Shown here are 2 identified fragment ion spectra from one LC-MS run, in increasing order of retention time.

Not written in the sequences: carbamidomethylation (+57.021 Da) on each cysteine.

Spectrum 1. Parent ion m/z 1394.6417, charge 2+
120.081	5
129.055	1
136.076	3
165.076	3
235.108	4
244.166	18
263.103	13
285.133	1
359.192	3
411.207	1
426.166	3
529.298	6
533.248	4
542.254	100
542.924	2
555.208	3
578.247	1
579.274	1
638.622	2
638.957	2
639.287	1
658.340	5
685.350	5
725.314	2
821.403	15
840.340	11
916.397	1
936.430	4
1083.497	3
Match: [Carbamyl]-HWAKFGRHYYCRFDYEGLDPK [0.90]
Assigned peaks: 120.081 immonium F, 136.076 immonium Y, 244.166 y2+, 359.192 y3+, 426.166 int. FDY, 529.298 y5+, 555.208 int. FDYE, 658.340 y6+, 821.403 y7+, 936.430 y8+, 1083.497 y9+

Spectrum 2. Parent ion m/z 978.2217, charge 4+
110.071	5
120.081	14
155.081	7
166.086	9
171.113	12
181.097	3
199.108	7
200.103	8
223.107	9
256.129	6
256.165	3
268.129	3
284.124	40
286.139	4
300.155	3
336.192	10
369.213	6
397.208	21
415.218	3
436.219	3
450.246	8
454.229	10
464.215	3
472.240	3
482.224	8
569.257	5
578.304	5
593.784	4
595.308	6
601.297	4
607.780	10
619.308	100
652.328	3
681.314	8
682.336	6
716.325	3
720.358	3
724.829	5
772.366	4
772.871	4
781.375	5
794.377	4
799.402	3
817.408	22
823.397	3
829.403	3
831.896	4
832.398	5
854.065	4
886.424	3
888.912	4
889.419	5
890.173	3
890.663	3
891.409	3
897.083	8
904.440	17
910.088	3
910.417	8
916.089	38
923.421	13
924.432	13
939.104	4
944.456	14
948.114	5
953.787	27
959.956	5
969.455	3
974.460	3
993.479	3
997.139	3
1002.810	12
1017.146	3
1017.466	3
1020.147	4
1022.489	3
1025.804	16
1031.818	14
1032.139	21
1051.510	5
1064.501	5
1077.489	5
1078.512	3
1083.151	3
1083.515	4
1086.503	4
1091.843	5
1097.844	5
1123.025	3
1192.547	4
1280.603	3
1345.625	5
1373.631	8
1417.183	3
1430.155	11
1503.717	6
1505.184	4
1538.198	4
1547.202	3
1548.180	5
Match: AQLHGASEEPGHFSLTNAASTHTTNEGIFSPTPGELGF [0.99]
Assigned peaks: 110.071 immonium H, 120.081 immonium F, 155.081 int. PG, 166.086 y1+, 171.113 int. GI, 181.097 int. PT-H2O, 199.108 int. PT, 200.103 b2+, 223.107 y2+, 256.129 int. TPG, 268.129 int. SPT-H2O, 284.124 int. EPG, 286.139 int. SPT, 300.155 int. EGI, 336.192 y3+, 397.208 int. PGEL, 450.246 b4+, 454.229 int. PGELG, 482.224 int. PTPGE, 578.304 b6+, 595.308 int. PTPGEL, 601.297 y6-H2O+, 607.780 b12++, 619.308 y6+, 681.314 b13++, 716.325 b14-NH3++, 720.358 y7+, 724.829 b14++, 772.366 b15-H2O++, 772.871 b15-NH3++, 781.375 b15++, 794.377 b8+, 799.402 y8-H2O+, 817.408 y8+, 823.397 b16-NH3++, 831.896 b16++, 832.398 b16++ isotope, 854.065 b25+++, 886.424 y9-H2O+, 888.912 b17++, 889.419 b17++ isotope, 897.083 b26+++, 904.440 y9+, 916.089 b27+++, 923.421 b9+, 924.432 b18++, 944.456 y18-NH3++, 953.787 b28+++, 959.956 b19++, 1002.810 b29+++, 1031.818 b30+++, 1051.510 y10+, 1077.489 b11+, 1097.844 b32+++, 1280.603 b25++, 1373.631 b27++, 1417.183 y27++, 1430.155 b28++, 1503.717 b29++, 1538.198 b30-H2O++, 1547.202 b30++

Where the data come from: Sample origin: Homo sapiens. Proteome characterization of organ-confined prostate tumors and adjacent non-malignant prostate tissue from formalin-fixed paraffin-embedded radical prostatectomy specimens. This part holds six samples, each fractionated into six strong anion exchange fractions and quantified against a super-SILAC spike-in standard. Sample details: material: prostate tissue, FFPE radical prostatectomy; extract: whole cell protein extract, FASP digest; method: super-SILAC spike-in, SAX fractionation, Q Exactive. The spectra were recorded with HCD fragmentation.